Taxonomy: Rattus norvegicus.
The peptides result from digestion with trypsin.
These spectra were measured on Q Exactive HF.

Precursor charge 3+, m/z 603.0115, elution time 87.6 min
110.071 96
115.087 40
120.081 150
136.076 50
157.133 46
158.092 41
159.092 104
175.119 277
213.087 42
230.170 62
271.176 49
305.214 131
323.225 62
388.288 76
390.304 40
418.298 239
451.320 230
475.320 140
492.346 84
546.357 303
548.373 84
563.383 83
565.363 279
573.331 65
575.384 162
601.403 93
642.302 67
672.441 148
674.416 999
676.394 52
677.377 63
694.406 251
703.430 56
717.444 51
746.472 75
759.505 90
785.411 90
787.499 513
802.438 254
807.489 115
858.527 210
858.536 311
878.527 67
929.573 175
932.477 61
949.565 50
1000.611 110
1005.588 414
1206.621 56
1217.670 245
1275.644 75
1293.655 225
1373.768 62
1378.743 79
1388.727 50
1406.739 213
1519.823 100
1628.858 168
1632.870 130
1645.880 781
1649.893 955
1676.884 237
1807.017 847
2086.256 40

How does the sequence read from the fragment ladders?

Given a precursor m/z of 603.0115 and a charge of 3+, the neutral mass equals 1806.013 Da.

From the C-terminus, the y series, with water plus one proton (19.018) as its origin:
y1 175.119: +156.101 = R
y 601.403: +426.284 = a stretch that the mass alone does not identify
y 672.441: +71.038 = A
y 858.527: +186.086 = W
y 1005.588: +147.061 = F
y 1217.670: +212.082 = a gap that could be D + P
y 1373.768: +156.098 = R
From the end of the y ladder to the whole peptide (MH+): 433.25 = E with the terminal +304.21

b ions read from the N-terminal end; the starting point is a proton (1.007):
b 802.438: +801.431 = a stretch that the mass alone does not identify
b 1206.621: +404.183 = a stretch that the mass alone does not identify
b 1293.655: +87.034 = S
b 1406.739: +113.084 = L/I
b 1519.823: +113.084 = L/I
Remainder from the last b ion to MH+ minus water: 269.19 = a gap that could be L/I + R

Joining the ladders at b 1519.823 and y 175.119: 113.09 = L/I

Together the steps give [TMTpro]-ER[gap 212.082]FWASLLLR, with each open stretch written as its mass. I and L are not distinguished.

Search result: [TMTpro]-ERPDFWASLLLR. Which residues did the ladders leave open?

212.082 = PD (calculated 212.080)
Peptide mass: 1806.011 Da (calculated).

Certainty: 0.99
Peak labels: 120.081 is immonium F; 158.092 is y(1)-NH3; 159.092 is immonium W; 175.119 is y(1); 271.176 is y(2)-NH3; 305.214 is intact tag; 573.331 is b(2)-NH3; 601.403 is y(5); 672.441 is y(6); 785.411 is b(4)-NH3; 802.438 is b(4); 858.527 is y(7); 932.477 is b(5)-NH3; 1005.588 is y(8); 1206.621 is b(7); 1217.670 is y(10); 1275.644 is b(8)-H2O; 1293.655 is b(8); 1373.768 is y(11); 1378.743 is a(9); 1388.727 is b(9)-H2O; 1406.739 is b(9); 1519.823 is b(10); 1807.017 is precursor
Further peaks fit a co-eluting peptide: [TMTpro]-LQQIAAALENK[TMTpro] [z=3] - 451.320 is y(1); 546.357 is b(2); 565.363 is y(2); 674.416 is b(3); 694.406 is y(3); 787.499 is b(4); 807.489 is y(4); 858.536 is b(5); 878.527 is y(5); 929.573 is b(6); 949.565 is y(6); 1000.611 is b(7)